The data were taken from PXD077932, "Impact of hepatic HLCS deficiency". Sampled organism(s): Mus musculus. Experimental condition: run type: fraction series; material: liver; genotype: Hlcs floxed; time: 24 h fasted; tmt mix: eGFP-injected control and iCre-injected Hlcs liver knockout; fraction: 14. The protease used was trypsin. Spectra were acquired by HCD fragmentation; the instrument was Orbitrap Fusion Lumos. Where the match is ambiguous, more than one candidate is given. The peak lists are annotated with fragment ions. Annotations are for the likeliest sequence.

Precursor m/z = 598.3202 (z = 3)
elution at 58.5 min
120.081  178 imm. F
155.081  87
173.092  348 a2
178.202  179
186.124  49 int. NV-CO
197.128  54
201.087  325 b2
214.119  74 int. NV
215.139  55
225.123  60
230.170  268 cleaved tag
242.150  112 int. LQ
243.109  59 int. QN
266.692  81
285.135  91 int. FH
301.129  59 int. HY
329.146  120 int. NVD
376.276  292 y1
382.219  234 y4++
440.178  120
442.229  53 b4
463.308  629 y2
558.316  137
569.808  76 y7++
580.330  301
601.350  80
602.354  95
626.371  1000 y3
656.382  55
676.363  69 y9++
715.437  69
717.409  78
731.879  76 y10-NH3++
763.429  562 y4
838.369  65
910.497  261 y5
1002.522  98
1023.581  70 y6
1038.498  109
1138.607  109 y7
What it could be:
1. AELQNVDLFHYSK[TMT6plex] (prob. 0.98)
Formula: C79[13C]4H126N19[15N]O24
Monoisotopic mass: 1791.9358 Da
Precursor error: +1.6 ppm
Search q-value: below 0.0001